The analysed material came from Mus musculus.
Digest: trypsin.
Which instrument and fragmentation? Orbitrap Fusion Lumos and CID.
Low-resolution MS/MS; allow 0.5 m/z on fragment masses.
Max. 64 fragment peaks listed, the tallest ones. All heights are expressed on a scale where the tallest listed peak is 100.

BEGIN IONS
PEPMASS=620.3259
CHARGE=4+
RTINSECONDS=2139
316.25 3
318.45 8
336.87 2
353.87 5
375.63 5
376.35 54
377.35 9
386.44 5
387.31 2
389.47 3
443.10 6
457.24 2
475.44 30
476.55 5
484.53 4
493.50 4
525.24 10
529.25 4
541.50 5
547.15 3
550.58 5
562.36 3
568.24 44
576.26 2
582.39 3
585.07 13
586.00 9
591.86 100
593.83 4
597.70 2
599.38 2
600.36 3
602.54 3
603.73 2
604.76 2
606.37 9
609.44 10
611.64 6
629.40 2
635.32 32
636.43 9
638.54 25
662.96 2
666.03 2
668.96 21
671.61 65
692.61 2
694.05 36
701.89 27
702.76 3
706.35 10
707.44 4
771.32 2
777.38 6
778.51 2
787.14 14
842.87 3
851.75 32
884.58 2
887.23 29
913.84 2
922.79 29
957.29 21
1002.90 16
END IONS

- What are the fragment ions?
  y1 at 376.35, y2 at 475.44, y3 at 635.32, y3²⁺ at 318.45, y4 at 706.35, y5 at 777.38, b5 at 771.32, b9²⁺ at 593.83, b10²⁺ at 629.40, b11²⁺ at 694.05, b12²⁺ at 787.14, b13²⁺ at 851.75, b14²⁺ at 887.23, b15²⁺ at 922.79, b16²⁺ at 1002.90, b9-H2O²⁺ at 585.07, y1 13C at 377.35, y2 13C at 476.55, y3 13C at 636.43, y4 13C at 707.44, y5 13C at 778.51

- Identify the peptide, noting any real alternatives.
  1. [+229.1629]-YHAAVLTNSAEWEAAC[+57.0215]VK[+229.1629] - very high

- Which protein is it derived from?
  Probable aminopeptidase NPEPL1 (Npepl1, Q6NSR8), residues 382 to 399.